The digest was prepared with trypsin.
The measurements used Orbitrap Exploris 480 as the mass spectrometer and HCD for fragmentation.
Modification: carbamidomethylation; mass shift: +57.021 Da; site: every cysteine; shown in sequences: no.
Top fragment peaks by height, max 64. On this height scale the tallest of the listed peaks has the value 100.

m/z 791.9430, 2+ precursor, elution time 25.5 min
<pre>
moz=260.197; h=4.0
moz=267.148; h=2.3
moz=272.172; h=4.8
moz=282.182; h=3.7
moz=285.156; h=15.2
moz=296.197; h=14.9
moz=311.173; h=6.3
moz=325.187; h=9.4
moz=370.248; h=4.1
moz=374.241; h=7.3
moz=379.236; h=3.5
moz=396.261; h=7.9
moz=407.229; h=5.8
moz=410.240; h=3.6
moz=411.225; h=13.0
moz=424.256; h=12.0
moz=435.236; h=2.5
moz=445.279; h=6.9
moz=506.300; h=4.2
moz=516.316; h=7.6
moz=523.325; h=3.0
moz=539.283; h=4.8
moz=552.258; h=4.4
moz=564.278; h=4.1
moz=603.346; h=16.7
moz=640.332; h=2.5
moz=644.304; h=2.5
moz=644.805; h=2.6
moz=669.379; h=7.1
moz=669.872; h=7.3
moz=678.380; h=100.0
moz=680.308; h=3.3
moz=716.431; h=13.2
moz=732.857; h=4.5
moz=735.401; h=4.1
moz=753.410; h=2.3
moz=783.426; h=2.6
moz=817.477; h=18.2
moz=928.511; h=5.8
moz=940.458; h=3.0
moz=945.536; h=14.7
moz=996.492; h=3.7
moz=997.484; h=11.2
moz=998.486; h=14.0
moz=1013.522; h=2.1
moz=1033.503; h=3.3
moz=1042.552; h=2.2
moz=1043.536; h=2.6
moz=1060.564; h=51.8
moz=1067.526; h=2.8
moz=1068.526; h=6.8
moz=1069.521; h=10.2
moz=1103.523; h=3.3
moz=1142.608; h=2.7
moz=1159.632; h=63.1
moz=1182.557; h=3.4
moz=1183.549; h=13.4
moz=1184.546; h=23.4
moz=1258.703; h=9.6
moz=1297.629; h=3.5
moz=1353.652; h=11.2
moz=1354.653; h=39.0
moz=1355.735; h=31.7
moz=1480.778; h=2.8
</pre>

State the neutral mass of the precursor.
1581.871 Da [(m/z − 1.00728) × 2].

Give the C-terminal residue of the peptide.
It is lysine (K).

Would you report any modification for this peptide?
Modifications to report: none.

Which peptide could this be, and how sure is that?
1) LNPVVDQTLSAANLK (firm)

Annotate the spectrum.
260.197 → y2+
374.241 → y3+
445.279 → y4+
516.316 → y5+
603.346 → y6+
716.431 → y7+
817.477 → y8+
945.536 → y9+
1060.564 → y10+
1159.632 → y11+
1258.703 → y12+
678.380 → y13++
735.401 → y14++
325.187 → b3+
424.256 → b4+
523.325 → b5+
928.511 → y9-NH3+
1042.552 → y10-H2O+
1043.536 → y10-NH3+
1142.608 → y11-NH3+
669.379 → y13-H2O++
669.872 → y13-NH3++
407.229 → b4-NH3+
506.300 → b5-NH3+
396.261 → a4+
783.426 → p-NH3++
296.197 → internal PVV
311.173 → internal NPV
410.240 → internal NPVV
411.225 → internal PVVD
539.283 → internal PVVDQ
640.332 → internal PVVDQT